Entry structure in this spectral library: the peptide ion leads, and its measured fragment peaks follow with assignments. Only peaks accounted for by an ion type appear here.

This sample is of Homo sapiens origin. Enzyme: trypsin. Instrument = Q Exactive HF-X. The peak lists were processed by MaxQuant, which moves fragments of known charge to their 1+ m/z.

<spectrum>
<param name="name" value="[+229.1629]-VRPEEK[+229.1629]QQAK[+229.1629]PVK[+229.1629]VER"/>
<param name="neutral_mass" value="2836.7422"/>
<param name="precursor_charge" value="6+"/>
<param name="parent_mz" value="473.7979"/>
<mz_array>101.071 102.055 112.087 158.093 175.119 230.171 243.174 301.244 329.240 468.314 683.442 694.408 711.437 812.485 840.480 956.612 1169.744 1180.710 1197.738 1325.800 1384.908 1419.382 1425.862 1453.858 1512.962 1524.896 1624.000 1641.026 1854.156 1882.154 1998.288 2109.314 2127.330 2353.421 2492.484</mz_array>
<intensity_array>43 43 63 35 337 623 72 31 74 120 29 42 40 45 34 240 24 35 37 34 69 1000 29 62 35 27 70 34 92 48 64 85 107 151 65</intensity_array>
<assignment>"immonium Q" "immonium E" "immonium R-17" "y1-17" "y1" "intact tag" "b2(2+)" "a1" "b1" "b2-17" "a4" "b4-17" "b4" "a5" "b5" "y6" "a6" "b6-17" "b6" "b7" "y8" "p(2+)" "a8" "b8" "y9" "b9" "y10-17" "y10" "a10" "b10" "y11" "y12-18" "y12" "y14" "y15-17"</assignment>
</spectrum>
Estimated confidence: confident, 99%

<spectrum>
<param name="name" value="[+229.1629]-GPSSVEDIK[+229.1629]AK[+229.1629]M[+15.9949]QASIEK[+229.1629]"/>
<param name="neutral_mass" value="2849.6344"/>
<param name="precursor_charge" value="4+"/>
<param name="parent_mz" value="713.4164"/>
<mz_array>102.055 230.171 259.199 287.193 376.277 505.319 558.313 618.406 657.379 705.437 776.474 901.450 904.532 987.572 1343.802 1371.792 1415.868 1425.807 1772.095 1800.090 1886.212 1950.209 2001.241 2011.187 2082.224 2169.258 2500.467</mz_array>
<intensity_array>37 1000 55 95 748 123 65 49 41 102 70 283 37 56 58 80 59 914 169 80 517 90 43 79 68 72 90</intensity_array>
<assignment>"immonium E" "intact tag" "a1" "b1" "y1" "y2" "b4" "y3" "b5" "y4" "y5" "b7" "y6" "y7-64" "a9" "b9" "y9-64" "b10-17" "a11" "b11" "y11-64" "y11" "y12-64" "b13-64" "b14-64" "b15-64" "y17-64"</assignment>
</spectrum>
Estimated confidence: confident, 99%

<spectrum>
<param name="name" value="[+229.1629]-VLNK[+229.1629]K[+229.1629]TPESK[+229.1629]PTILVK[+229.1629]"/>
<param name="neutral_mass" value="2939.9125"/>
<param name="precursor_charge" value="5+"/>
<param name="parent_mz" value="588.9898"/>
<mz_array>230.171 301.245 329.240 376.277 442.322 475.345 556.365 585.591 585.787 701.513 802.561 899.615 1242.890 1270.885 1343.904 1343.937 1371.933 1570.031 1598.027 1671.054 1685.061 2014.325 2042.319 2212.424 2240.422 2325.510 2353.503 2438.593 2466.590 2565.660 2612.693</mz_array>
<intensity_array>1000 93 157 575 63 582 45 50 52 138 66 317 70 62 177 144 138 52 224 57 65 127 200 166 564 545 357 90 522 70 86</intensity_array>
<assignment>"intact tag" "a1" "b1" "y1" "b2" "y2" "b3" "p-17(5+)" "p-17(5+) iso1" "y4" "y5" "y6" "a5" "b5" "y8" "a6" "b6" "a8" "b8" "y11" "b9" "a10" "b10" "a12" "b12" "a13" "b13" "a14" "b14" "b15" "y15"</assignment>
</spectrum>
Estimated confidence: confident, 99%

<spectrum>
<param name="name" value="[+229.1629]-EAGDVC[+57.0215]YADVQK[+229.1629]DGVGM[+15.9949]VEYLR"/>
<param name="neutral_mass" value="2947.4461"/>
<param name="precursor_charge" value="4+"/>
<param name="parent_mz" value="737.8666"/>
<mz_array>101.071 102.055 133.043 136.076 158.093 175.120 230.171 271.179 288.204 331.219 350.136 359.214 402.256 430.251 434.242 451.268 487.273 530.316 580.311 601.355 602.300 673.375 679.377 700.422 701.369 819.440 833.406 861.401 883.443 975.531 1024.463 1090.556 1210.530 1447.817 1575.873 1639.880 1674.944 1738.945 1789.973 1853.971 1861.008 1925.006 2024.075</mz_array>
<intensity_array>60 41 335 786 32 303 395 37 25 47 58 77 46 49 33 87 61 44 72 36 1000 40 93 23 434 131 71 335 66 142 26 59 72 99 272 105 160 28 210 28 174 34 109</intensity_array>
<assignment>"immonium Q" "immonium E" "immonium C(cam)" "immonium Y" "y1-17" "y1" "intact tag" "y2-17" "y2" "a1" "int(YAD)" "b1" "a2" "b2" "y3-17" "y3" "b3" "int(K[+229.1629]DG)" "y4" "int(QK[+229.1629]D)" "b4" "a5" "y5" "int(DVQK[+229.1629])" "b5" "y7-64" "a6" "b6" "y7" "y9-64" "b7" "y10-64" "b9" "y11-64" "y12-64" "y12" "y13-64" "y13" "y14-64" "y14" "y15-64" "y15" "y16-64"</assignment>
</spectrum>
Estimated confidence: confident, 99%

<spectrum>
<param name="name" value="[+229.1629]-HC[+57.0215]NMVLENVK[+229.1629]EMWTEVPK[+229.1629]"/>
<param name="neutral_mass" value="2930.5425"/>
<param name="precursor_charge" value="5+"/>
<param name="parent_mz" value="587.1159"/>
<mz_array>102.055 159.092 230.171 237.169 376.277 473.331 641.304 684.414 744.350 772.344 843.418 871.413 984.497 1113.540 1227.584 1812.950</mz_array>
<intensity_array>109 212 687 214 356 1000 632 445 129 599 136 448 125 128 77 78</intensity_array>
<assignment>"immonium E" "immonium W" "intact tag" "y2(2+)" "y1" "y2" "b3" "y4-17" "a4" "b4" "a5" "b5" "b6" "b7" "b8" "b11"</assignment>
</spectrum>
Estimated confidence: confident, 99%